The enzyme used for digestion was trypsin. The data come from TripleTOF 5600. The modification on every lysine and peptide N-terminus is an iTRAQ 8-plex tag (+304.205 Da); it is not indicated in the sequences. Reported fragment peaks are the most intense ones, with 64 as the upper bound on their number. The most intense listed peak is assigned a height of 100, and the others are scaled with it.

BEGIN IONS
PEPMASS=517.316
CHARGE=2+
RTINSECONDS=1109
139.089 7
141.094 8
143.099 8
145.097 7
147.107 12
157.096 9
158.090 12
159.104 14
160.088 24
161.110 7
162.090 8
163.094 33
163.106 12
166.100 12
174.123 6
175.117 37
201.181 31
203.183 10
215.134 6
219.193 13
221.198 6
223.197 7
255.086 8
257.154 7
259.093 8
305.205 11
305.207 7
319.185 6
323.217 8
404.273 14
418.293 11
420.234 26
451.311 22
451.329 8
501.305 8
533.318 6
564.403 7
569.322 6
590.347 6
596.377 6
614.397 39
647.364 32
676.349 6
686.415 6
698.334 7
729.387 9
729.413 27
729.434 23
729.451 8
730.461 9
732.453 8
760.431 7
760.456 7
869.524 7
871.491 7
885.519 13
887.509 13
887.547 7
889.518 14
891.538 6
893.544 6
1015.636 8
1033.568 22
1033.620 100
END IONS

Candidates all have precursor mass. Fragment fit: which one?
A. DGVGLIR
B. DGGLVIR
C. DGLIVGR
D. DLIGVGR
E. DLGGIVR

Choose E, DLGGIVR. Matched b and y ions: 3 for A, 4 for B, 4 for C, 5 for D and 8 for E.

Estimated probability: 0.99
Assignments:
175.117  y1
501.305  y5
614.397  y6
420.234  b1
533.318  b2
590.347  b3
647.364  b4
760.456  b5
158.090  y1-17
257.154  y2-17
732.453  a5
1033.620  p